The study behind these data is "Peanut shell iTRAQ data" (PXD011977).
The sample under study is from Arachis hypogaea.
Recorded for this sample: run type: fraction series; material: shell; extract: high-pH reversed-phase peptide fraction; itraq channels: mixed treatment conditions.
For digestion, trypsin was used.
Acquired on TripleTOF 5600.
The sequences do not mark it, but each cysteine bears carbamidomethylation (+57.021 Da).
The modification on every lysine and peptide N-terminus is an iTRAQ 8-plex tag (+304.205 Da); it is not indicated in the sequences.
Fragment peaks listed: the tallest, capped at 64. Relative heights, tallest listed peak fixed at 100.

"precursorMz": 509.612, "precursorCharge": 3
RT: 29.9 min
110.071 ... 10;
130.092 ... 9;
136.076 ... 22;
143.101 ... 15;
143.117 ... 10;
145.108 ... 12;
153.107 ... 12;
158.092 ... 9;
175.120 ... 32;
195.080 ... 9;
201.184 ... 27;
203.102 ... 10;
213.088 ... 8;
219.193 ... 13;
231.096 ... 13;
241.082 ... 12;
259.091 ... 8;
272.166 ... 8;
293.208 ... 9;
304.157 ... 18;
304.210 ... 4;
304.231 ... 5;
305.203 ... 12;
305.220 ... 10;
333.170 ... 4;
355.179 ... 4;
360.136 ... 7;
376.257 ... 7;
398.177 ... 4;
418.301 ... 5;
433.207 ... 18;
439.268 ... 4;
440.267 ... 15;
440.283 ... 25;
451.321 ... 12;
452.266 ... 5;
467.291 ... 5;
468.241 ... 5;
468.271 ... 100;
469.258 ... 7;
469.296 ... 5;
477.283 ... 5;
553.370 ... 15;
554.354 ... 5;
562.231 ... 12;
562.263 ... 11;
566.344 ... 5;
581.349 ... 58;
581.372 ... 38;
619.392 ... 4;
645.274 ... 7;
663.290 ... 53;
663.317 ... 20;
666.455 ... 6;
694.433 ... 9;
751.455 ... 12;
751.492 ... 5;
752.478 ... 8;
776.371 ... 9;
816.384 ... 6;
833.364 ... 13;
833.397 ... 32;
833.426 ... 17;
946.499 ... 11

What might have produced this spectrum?
YLLGITEEER (99%)

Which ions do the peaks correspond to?
imm Y = 136.08 | y1-NH3+ = 158.09 | y1+ = 175.12 | int(TE-CO) = 203.10 | int(TE-H2O) = 213.09 | int(TE) = 231.10 | int(EE-H2O) = 241.08 | int(EE) = 259.09 | y2+ = 304.16 | int(TEE) = 360.14 | y3+ = 433.21 | a1+ = 440.28 | b1+ = 468.27 | a2+ = 553.37 | y4+ = 562.23 | b2+ = 581.35 | y5-H2O+ = 645.27 | y5+ = 663.29 | a3+ = 666.46 | b3+ = 694.43 | b4+ = 751.46 | y6+ = 776.37 | y7-NH3+ = 816.38 | y7+ = 833.40 | y8+ = 946.50

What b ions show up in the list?
b1, b2, b3 and b4.

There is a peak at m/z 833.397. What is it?
What appears at m/z 833.397 is y7+, namely the last 7 residues (GITEEER), charge 1+.

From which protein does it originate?
Peptidase M16C associated domain-containing protein (Ahy_A09g044769, A0A445BKQ6), residues 1020 to 1029 (other genes whose proteins hold it: 1).